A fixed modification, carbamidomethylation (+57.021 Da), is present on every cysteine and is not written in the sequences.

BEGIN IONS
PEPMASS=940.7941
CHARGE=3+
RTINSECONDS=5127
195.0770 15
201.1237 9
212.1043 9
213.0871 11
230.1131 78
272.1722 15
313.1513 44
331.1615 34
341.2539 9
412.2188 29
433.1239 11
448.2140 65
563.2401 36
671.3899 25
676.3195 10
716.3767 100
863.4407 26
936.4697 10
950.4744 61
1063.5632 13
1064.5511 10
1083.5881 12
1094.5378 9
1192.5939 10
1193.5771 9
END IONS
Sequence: KLVAQMPSEVSDDDIEISFPSPYPR (90%)
Modifications: none
Monoisotopic mass: 2819.3688 Da
Share of listed intensity explained: 45%
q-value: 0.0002
Peak annotations: 201.1237 IS internal; 272.1722 y2; 341.2539 b3; 433.1239 SDDD internal; 671.3899 b6; 716.3767 y6; 863.4407 y7; 950.4744 y8; 1063.5632 y9; 1083.5881 b10; 1192.5939 y10; 1193.5771 b22^2+

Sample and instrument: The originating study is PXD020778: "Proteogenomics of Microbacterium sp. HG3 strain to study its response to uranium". organism=Microbacterium sp. Recorded for this sample: strain: HG3. Proteins were digested with trypsin. Mass spectrometer used: Q Exactive HF.